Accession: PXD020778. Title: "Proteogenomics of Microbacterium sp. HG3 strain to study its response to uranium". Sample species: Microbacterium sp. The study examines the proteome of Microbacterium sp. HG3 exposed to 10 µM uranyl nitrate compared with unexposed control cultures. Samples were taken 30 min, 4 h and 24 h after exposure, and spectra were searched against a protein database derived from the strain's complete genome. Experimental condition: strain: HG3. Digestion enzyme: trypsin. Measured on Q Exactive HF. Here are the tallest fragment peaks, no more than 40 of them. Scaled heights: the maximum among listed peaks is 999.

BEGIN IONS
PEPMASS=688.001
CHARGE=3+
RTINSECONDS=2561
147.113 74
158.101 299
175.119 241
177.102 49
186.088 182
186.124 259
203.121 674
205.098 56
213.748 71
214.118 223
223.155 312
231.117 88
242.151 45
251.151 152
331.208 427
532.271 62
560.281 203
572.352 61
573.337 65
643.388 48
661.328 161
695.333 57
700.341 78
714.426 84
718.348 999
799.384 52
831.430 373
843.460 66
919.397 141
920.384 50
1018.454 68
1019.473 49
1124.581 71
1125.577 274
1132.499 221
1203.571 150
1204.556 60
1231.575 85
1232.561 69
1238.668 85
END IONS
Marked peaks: 175.119: y1, 177.102: a2, 186.124: int VN-CO, 205.098: b2, 214.118: int VN, 331.208: y3, 560.281: y6, 661.328: y7, 700.341: y8-H2O, 718.348: y8, 831.430: y9, 919.397: b8, 1018.454: b9, 1132.499: b10, 1203.571: a11, 1231.575: b11
Matches:
  FGEGDRQEVNVIGTGGDVGR	0.99
Mods: none | Explained intensity: 55% | Backbone bonds with an ion: 10 of 19 | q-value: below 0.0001 | Observed mass: 2060.981 Da